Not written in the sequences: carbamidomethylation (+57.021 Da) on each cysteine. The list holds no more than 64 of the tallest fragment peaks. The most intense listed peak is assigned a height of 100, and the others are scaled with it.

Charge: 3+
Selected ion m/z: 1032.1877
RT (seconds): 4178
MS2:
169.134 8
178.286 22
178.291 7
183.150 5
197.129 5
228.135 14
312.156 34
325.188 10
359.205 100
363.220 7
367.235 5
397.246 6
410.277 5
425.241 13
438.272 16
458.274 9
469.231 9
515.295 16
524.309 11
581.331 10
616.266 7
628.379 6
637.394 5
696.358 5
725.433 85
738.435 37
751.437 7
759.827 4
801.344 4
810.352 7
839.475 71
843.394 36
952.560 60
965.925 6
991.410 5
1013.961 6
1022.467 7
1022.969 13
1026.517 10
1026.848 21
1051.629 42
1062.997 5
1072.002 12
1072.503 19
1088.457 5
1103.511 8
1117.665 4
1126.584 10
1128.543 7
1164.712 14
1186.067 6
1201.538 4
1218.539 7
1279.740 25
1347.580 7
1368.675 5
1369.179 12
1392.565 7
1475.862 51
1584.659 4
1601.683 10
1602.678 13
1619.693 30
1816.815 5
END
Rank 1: INPIE[Methyl]DM[Oxidation]PYDENGTPVDIVLNPLGVPSR
Reliability: probable
Modifications: methylation on E5 and oxidation on M7; Theoretical neutral mass: 3093.5329 Da; Mass error: +2.7 ppm; Explained intensity: 81%; Bonds covered: 20 of 27; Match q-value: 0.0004; Observed mass: 3093.541 Da; Residues whose order the peaks leave open: I1-N2, P8-Y9, N12-T14, P15-V16, P26-R28
Matched peaks:
mz,ion
359.21,y3
725.43,y7
839.48,y8
952.56,y9
1475.86,y14
1051.63,y10
738.44,y14^2+
843.39,b7
312.16,internal PVD
1619.69,b14
1279.74,y12
1026.85,parent-NH3^3+ iso1
515.30,y5
438.27,b4
1164.71,y11
228.14,b2
1602.68,b14-NH3
425.24,internal PVDI
524.31,internal PVDIV
325.19,b3
1026.52,parent-NH3^3+
1126.58,y21^2+
581.33,b5
1601.68,b14-H2O
458.27,y4
469.23,internal PIE[Methyl]D
1103.51,b9
169.13,internal PV-CO
1218.54,b10
1347.58,b11
616.27,internal PIE[Methyl]DM[Oxidation]
363.22,y7^2+
628.38,y6
696.36,b6
197.13,internal PV
367.24,internal PLGV
410.28,a4
637.39,internal PVDIVL

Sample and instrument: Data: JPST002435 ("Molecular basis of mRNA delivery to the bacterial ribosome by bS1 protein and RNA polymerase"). Sample species: Escherichia coli. Sample details: fraction: peptide SEC fraction 6. The enzyme used for digestion was trypsin. The spectra come from Orbitrap Fusion Lumos, and fragmentation was by HCD.